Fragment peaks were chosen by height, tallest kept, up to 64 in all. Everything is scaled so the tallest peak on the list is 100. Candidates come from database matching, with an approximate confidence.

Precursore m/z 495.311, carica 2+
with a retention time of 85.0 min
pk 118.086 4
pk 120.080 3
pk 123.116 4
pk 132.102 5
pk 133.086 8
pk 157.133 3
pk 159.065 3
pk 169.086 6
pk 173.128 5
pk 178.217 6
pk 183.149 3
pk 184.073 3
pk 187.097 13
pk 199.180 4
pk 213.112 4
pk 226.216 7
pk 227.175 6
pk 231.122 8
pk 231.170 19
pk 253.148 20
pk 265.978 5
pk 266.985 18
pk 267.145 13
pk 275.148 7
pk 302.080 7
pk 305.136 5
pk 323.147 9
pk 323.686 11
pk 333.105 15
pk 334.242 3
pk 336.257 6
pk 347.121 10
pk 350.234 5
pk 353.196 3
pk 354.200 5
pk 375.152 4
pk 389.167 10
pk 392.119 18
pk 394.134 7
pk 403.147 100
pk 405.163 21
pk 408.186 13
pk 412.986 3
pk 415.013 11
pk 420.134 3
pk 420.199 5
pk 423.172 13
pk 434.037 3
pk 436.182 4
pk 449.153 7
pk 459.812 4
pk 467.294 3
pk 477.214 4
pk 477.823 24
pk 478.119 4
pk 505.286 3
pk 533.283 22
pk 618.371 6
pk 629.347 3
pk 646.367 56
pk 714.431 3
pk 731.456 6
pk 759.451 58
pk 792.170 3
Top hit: HANPILLLV - 99%
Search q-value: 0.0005 | Taxon: Homo sapiens | Measured neutral mass: 988.607 Da | Residues the ladder does not order: H1-N3
Explained peaks:
m/z 759.451: b7
m/z 646.367: b6
m/z 533.283: b5
m/z 231.170: y2
m/z 267.145: b5 2+
m/z 323.686: b6 2+
m/z 323.147: b3
m/z 731.456: a7
m/z 618.371: a6
m/z 305.136: b3-H2O
m/z 420.199: b4
m/z 118.086: y1
m/z 505.286: a5
m/z 629.347: b6-NH3

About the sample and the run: The biological source of the sample is Homo sapiens. Experimental condition: extract: HLA-I bound peptides (immunoprecipitation). Digestion enzyme: none used. Tandem mass spectra were obtained on Orbitrap Fusion Lumos by means of HCD fragmentation.